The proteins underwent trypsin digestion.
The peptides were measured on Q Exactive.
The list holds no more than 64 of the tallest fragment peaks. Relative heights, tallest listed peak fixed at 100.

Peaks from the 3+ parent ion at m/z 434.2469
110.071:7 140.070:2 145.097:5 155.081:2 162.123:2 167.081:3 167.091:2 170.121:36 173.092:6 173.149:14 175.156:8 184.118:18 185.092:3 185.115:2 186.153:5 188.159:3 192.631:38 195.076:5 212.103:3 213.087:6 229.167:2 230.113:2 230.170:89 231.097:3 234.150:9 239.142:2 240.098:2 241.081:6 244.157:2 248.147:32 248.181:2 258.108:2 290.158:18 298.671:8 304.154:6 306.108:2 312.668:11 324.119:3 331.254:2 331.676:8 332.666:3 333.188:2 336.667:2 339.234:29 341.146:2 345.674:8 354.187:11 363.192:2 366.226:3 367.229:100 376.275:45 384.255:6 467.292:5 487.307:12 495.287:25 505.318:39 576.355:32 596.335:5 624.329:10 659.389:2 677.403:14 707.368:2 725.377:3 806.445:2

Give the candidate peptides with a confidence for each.
[+229.1629]-HQETAEK[+229.1629], 99%

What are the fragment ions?
376.275 -> y1+, 505.318 -> y2+, 576.355 -> y3+, 677.403 -> y4+, 806.445 -> y5+, 367.229 -> b1+, 184.118 -> b1++, 495.287 -> b2+, 248.147 -> b2++, 624.329 -> b3+, 312.668 -> b3++, 725.377 -> b4+, 363.192 -> b4++, 487.307 -> y2-H2O+, 244.157 -> y2-H2O++, 659.389 -> y4-H2O+, 239.142 -> b2-H2O++, 304.154 -> b3-NH3++, 707.368 -> b4-H2O+, 354.187 -> b4-H2O++, 339.234 -> a1+, 467.292 -> a2+, 596.335 -> a3+, 145.097 -> int TA-CO, 155.081 -> int TA-H2O, 173.092 -> int TA, 213.087 -> int ET-H2O, 230.113 -> int QE-CO, 231.097 -> int ET, 240.098 -> int QE-H2O, 258.108 -> int QE, 110.071 -> imm(H), 230.170 -> cleaved tag

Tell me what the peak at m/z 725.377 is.
The ion b4+ accounts for m/z 725.377: the first 4 residues (HQET), charge 1+.

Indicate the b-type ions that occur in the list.
b1, b2, b3 and b4.

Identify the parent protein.
Follistatin-related protein 1 (FSTL1, Q12841), residues 293 to 299.